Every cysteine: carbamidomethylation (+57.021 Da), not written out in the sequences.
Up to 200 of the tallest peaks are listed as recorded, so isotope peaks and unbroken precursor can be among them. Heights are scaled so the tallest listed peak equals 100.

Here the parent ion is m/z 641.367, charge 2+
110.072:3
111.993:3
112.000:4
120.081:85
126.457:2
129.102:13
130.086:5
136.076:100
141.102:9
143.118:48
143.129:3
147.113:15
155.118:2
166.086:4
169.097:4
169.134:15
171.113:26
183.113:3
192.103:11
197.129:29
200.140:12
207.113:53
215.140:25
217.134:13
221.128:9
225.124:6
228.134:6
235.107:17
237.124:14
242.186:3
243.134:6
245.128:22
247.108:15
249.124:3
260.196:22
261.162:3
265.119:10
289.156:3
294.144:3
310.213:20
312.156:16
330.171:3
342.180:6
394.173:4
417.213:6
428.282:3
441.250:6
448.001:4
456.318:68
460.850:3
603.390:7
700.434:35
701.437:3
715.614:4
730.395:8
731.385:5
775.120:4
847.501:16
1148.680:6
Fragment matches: 147.113 y1+ | 260.196 y2+ | 456.318 y4+ | 603.390 y5+ | 700.434 y6+ | 847.501 y7+ | 171.113 b2+ | 129.102 y1-H2O+ | 130.086 y1-NH3+ | 242.186 y2-H2O+ | 417.213 b4-H2O+ | 143.118 a2+ | 169.134 int PV-CO | 197.129 int PV | 217.134 int FP-CO | 221.128 int TF-CO | 237.124 int YT-CO | 245.128 int FP | 247.108 int YT-H2O | 249.124 int TF | 265.119 int YT | 310.213 int PVL | 342.180 int PFP | 441.250 int PFPV | 120.081 imm(F) | 136.076 imm(Y) | 701.437 y6+ M+1
Rank 1: AVYTFPFPVLK [firm, 99%]
Mods: none | Intensity explained: 71% | Bond coverage: 7 of 10 | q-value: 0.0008 | Measured neutral mass: 1280.719 Da | Stretches of unproven order: A1-V2, Y3-T4, P8-V9

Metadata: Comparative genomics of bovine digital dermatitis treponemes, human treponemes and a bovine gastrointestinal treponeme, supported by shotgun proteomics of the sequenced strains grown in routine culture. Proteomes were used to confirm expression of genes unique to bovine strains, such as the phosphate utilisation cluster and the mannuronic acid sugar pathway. Experimental condition: organism: Treponema pedis; material: cell pellet. Cleaved with trypsin. Mass spectrometer: Q Exactive.